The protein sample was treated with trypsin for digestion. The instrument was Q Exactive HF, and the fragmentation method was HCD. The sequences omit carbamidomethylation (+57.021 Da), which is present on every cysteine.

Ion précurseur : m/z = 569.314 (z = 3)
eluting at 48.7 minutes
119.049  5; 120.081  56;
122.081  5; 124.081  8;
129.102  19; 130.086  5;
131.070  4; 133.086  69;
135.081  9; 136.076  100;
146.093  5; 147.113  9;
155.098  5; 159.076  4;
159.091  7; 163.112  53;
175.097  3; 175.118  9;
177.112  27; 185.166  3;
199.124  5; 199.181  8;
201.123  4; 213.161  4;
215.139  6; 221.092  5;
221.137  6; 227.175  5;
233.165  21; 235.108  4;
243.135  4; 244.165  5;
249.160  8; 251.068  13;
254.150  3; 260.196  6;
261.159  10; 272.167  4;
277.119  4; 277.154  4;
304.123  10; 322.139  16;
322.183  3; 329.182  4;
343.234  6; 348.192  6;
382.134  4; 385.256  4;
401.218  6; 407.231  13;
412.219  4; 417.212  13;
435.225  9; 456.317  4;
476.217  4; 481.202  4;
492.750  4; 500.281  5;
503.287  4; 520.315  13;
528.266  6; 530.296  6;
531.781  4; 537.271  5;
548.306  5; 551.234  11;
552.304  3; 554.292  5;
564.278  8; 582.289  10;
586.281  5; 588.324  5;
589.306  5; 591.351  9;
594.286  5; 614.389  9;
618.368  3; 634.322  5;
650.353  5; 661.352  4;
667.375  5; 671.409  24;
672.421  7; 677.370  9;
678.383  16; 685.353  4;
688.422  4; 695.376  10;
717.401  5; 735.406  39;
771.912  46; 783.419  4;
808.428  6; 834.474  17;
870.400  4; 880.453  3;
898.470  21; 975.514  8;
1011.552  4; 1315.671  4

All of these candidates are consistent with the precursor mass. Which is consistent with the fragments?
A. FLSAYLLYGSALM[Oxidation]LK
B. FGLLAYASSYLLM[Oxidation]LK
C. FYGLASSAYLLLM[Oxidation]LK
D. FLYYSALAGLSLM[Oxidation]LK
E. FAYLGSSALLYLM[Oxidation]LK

The answer is A, FLSAYLLYGSALM[Oxidation]LK. Matches among the b and y ions: 13 for A, 4 for B, 4 for C, 5 for D and 4 for E.

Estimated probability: 99%
Peak labels: 120.081: immonium F, 129.102: y_1-H2O, 130.086: y_1-NH3, 136.076: immonium Y, 147.113: y_1, 233.165: a_2, 260.196: y_2, 261.159: b_2, 322.139: int(SAY), 329.182: int(GSAL), 343.234: y_3-CH4SO, 348.192: b_3, 401.218: b_4-H2O, 407.231: y_3, 435.225: int(LSAY), 456.317: y_4-CH4SO, 503.287: y_4-NH3, 520.315: y_4, 554.292: a_5, 564.278: b_5-H2O, 582.289: b_5, 591.351: y_5, 614.389: y_6-CH4SO, 661.352: y_6-NH3, 667.375: a_6, 671.409: y_7-CH4SO, 677.370: b_6-H2O, 678.383: y_6, 695.376: b_6, 717.401: y_7-H2O, 735.406: y_7, 834.474: y_8-CH4SO, 880.453: y_8-H2O, 898.470: y_8, 1011.552: y_9